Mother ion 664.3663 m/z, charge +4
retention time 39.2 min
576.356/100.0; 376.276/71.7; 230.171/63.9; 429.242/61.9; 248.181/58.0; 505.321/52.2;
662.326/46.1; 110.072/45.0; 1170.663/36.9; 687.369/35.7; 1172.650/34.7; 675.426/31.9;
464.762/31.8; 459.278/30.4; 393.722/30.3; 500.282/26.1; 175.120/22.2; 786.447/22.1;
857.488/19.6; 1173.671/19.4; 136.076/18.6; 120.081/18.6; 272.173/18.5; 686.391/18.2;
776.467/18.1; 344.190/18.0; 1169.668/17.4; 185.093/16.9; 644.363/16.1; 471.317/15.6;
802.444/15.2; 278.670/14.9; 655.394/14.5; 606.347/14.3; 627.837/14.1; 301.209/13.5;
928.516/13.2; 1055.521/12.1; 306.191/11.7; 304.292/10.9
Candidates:
1. [TMT6plex]-TQPMVAAAATTTTTTTTTVAEK[TMT6plex] - 90%
PTMs: a TMT 6/10/11-plex tag on the N-terminus and a TMT 6/10/11-plex tag on K22
Calculated mass: 2653.4250 Da
Precursor mass error: +4.2 ppm
Share of listed intensity explained: 40%
Protein match: Methyl-CpG-binding protein 2 (Mecp2, Q00566)
Residues: 434-455
Taxon: Rattus norvegicus
Precursor neutral mass: 2653.436 Da
Residues whose order the peaks leave open: T1-Q2, P3-M4, A8-T17
Explained peaks: y1 376.276; y2 505.321; y3 576.356; y4 675.426; y5 776.467; b2 459.278; b4 687.369; b5 786.447; b6 857.488; b7 928.516; cleaved tag 230.171

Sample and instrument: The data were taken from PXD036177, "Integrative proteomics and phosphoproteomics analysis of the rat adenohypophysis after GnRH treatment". The sample comes from Rattus norvegicus. Recorded for this sample: material: adenohypophysis; multiplexed conditions: negative control and GnRH (gonadorelin) treated. Digestion protease: trypsin. For these measurements the instrument was Q Exactive HF and fragmentation was done by HCD.